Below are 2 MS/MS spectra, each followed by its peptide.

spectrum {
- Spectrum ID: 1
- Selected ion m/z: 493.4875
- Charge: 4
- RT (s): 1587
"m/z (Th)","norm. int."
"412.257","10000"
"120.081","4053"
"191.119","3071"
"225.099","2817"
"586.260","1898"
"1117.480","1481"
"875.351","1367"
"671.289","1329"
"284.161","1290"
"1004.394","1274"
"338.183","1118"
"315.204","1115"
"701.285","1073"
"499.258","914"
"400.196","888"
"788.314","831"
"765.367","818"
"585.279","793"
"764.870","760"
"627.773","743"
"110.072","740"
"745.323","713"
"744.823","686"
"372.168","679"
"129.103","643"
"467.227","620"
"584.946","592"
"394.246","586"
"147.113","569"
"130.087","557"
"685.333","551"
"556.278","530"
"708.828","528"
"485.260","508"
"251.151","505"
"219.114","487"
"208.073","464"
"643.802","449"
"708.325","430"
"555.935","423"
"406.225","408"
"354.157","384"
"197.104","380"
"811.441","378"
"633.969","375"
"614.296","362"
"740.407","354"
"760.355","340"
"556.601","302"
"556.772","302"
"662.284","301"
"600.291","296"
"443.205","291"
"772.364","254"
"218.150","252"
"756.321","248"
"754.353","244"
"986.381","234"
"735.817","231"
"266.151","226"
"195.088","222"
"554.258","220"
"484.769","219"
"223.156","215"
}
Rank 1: AFSHLESSDGEAGRDPPAK 0.99
Calculated mass: 1969.9130 Da
Mass error: +4.0 ppm
Matched intensity: 70%
Backbone bonds with an ion: 15 of 18
Precursor neutral mass: 1969.921 Da
Explained peaks: 147.113 -> y1 | 218.150 -> y2 | 315.204 -> y3 | 412.257 -> y4 | 740.407 -> y7 | 811.441 -> y8 | 406.225 -> y8^2 | 499.258 -> y10^2 | 556.772 -> y11^2 | 600.291 -> y12^2 | 643.802 -> y13^2 | 708.325 -> y14^2 | 764.870 -> y15^2 | 555.935 -> y16^3 | 584.946 -> y17^3 | 633.969 -> y18^3 | 219.114 -> b2 | 443.205 -> b4 | 685.333 -> b6 | 772.364 -> b7 | 129.103 -> y1-H2O | 130.087 -> y1-NH3 | 394.246 -> y4-H2O | 754.353 -> b7-H2O | 191.119 -> a2 | 197.104 -> internal SH-CO | 223.156 -> internal HL-CO | 225.099 -> internal SH | 251.151 -> internal HL | 266.151 -> internal PPA | 338.183 -> internal SHL | 354.157 -> internal FSH-H2O | 372.168 -> internal FSH | 400.196 -> internal AGRD | 467.227 -> internal SHLE | 110.072 -> H immonium | 120.081 -> F immonium | 585.279 -> y17^3+i | 708.828 -> y14^2+i | 765.367 -> y15^2+i

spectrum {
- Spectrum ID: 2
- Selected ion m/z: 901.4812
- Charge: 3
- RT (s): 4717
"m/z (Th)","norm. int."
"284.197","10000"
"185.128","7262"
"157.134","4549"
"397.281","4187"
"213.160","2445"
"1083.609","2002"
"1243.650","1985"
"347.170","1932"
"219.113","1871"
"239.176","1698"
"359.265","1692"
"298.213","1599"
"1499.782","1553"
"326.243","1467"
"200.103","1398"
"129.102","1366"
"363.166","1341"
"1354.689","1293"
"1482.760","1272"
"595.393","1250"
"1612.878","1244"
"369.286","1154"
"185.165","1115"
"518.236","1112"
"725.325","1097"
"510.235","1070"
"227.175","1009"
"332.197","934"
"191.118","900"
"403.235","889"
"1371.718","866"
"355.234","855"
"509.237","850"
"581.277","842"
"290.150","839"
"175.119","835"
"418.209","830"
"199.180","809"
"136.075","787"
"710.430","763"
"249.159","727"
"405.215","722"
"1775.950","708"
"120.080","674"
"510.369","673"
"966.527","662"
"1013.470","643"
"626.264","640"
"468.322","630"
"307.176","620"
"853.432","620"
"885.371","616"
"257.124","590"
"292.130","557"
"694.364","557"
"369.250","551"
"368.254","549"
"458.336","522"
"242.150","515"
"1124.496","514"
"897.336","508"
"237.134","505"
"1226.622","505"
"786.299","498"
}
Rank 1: ALVLIAFAQYLQQC(cam)PFEDHVKLV 0.90
Calculated mass: 2701.4302 Da
Mass error: -3.1 ppm
Matched intensity: 56%
Backbone bonds with an ion: 7 of 22
Precursor neutral mass: 2701.422 Da
Explained peaks: 359.265 -> y3 | 458.336 -> y4 | 595.393 -> y5 | 185.128 -> b2 | 284.197 -> b3 | 397.281 -> b4 | 510.369 -> b5 | 213.160 -> y2-H2O | 157.134 -> a2 | 369.286 -> a4 | 290.150 -> internal AFA | 298.213 -> internal LIA | 326.243 -> internal LVL | 332.197 -> internal IAF | 347.170 -> internal FAQ | 363.166 -> internal AQY | 403.235 -> internal IAFA | 405.215 -> internal QYL | 418.209 -> internal AFAQ | 510.235 -> internal FAQY | 725.325 -> internal PFEDHV | 120.080 -> F immonium | 136.075 -> Y immonium

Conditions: Source species: Homo sapiens. The spectra were recorded with HCD fragmentation.